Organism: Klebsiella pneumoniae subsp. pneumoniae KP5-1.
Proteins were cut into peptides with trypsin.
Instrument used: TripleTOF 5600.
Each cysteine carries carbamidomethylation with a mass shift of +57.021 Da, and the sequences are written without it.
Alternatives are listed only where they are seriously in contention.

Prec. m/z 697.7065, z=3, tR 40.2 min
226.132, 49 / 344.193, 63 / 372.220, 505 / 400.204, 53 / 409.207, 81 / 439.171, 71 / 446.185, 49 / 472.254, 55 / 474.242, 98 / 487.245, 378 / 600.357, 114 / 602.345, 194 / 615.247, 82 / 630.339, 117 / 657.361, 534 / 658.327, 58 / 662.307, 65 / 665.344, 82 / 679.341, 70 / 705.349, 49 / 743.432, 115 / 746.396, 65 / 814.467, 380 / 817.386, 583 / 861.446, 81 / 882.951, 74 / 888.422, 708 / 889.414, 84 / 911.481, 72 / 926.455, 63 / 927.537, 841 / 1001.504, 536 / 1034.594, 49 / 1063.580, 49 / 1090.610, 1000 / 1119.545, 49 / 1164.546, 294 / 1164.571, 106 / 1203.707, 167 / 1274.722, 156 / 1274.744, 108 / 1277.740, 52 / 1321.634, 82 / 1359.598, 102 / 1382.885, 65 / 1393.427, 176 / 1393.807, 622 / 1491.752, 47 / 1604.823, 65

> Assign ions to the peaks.
372.220 [y3+ +PQK], 487.245 [y4+ +D], 600.357 [y5+ +I], 657.361 [y6+ +G], 817.386 [y7+ +C], 409.207 [y7++], 888.422 [y8+ +A], 1001.504 [y9+ +L], 1164.571 [y10+ +Y], 630.339 [b6+], 743.432 [b7+ +L], 814.467 [b8+ +A], 927.537 [b9+ +L], 1090.610 [b10+ +Y], 1203.707 [b11+ +L], 602.345 [b11++], 1274.744 [b12+ +A], 1491.752 [b14+ +CG], 746.396 [b14++], 1604.823 [b15+ +I], 400.204 [y7-H2O++], 889.414 [y8+ 13C]

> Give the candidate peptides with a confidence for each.
#1 KATLDTLALYLACGIDPQK (very strong, 99%)

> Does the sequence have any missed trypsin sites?
Yes; the enzyme missed 1, after K1.

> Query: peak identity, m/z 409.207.
For m/z 409.207, the assignment is y7++: the last 7 residues (CGIDPQK), charge 2+.